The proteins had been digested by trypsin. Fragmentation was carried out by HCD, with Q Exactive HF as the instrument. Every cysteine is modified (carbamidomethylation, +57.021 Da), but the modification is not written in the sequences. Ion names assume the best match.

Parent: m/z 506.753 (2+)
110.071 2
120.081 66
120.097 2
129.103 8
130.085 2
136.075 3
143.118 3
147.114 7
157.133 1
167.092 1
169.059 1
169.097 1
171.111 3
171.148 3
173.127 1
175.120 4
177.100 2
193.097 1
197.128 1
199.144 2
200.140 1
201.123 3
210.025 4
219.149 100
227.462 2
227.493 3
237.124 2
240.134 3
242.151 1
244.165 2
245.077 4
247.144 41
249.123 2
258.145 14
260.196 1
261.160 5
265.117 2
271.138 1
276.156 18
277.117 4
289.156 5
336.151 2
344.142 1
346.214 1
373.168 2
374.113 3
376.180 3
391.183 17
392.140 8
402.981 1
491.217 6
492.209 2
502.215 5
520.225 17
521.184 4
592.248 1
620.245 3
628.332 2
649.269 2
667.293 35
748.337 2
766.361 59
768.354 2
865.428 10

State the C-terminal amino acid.
Lysine, i.e. K.

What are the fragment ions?
y1 (147.11); y2 (276.16); y3 (391.18); y4 (520.23); y5 (667.29); y6 (766.36); y7 (865.43); b2 (247.14); b3 (346.21); y1-H2O (129.10); y1-NH3 (130.09); y2-H2O (258.15); y3-H2O (373.17); y4-H2O (502.22); a2 (219.15); internal VV-CO (171.15); internal VV (199.14); internal ED (245.08); internal FE-CO (249.12); internal FE (277.12); internal VFED (491.22); immonium F (120.08)

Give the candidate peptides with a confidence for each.
* FVVFEDEK	very high, 99%

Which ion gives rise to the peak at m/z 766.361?
Ion: y6. m/z: 766.361. Corresponds to the last 6 residues (VFEDEK), charge 1+.

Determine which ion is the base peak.
What appears at m/z 219.149 is a2, namely the first 2 residues (FV), charge 1+, minus CO.

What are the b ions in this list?
b2 and b3.